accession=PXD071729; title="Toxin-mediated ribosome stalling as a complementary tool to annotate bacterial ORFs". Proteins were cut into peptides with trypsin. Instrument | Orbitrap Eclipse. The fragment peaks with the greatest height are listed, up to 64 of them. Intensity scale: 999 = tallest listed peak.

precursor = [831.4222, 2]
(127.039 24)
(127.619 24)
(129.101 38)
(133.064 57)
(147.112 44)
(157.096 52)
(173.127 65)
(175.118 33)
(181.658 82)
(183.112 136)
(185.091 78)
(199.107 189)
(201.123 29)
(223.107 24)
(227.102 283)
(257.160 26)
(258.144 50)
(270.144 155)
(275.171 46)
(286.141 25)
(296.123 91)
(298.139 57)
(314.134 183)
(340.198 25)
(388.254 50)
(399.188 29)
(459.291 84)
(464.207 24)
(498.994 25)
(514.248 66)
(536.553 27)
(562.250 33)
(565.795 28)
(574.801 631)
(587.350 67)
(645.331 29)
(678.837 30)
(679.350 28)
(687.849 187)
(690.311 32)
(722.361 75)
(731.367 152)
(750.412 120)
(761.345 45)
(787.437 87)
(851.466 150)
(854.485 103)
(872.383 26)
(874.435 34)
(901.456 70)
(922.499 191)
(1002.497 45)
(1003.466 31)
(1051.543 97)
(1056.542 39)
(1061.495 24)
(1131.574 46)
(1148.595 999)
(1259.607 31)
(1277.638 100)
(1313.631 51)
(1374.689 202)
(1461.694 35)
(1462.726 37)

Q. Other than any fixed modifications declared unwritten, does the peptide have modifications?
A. Negative.

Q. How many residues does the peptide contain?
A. 15 amino acid residues.

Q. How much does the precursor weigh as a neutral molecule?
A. Taking the proton mass 1.00728 off the m/z and then multiplying by 2 gives 1660.830 Da.

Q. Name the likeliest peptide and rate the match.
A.
  VTSPEPEATYQALQK (firm, 99%)

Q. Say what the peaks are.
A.
mz,ion
129.101,y1-H2O
147.112,y1
157.096,SP-CO internal
173.127,a2
183.112,b2-H2O
185.091,SP internal
199.107,PE-CO internal
201.123,b2
227.102,PE internal
257.160,y2-H2O
258.144,y2-NH3
270.144,b3-H2O
275.171,y2
286.141,TSP internal
296.123,SPE-H2O internal
298.139,PEA internal
314.134,SPE internal
388.254,y3
399.188,PEAT internal
459.291,y4
514.248,b5
562.250,PEATY internal
565.795,y10-H2O(2+)
574.801,y10(2+)
587.350,y5
678.837,y12-H2O(2+)
687.849,y12(2+)
690.311,PEATYQ internal
722.361,y13-H2O(2+)
731.367,y13(2+)
750.412,y6
851.466,y7
922.499,y8
1051.543,y9
1131.574,y10-NH3
1148.595,y10
1277.638,y11
1374.689,y12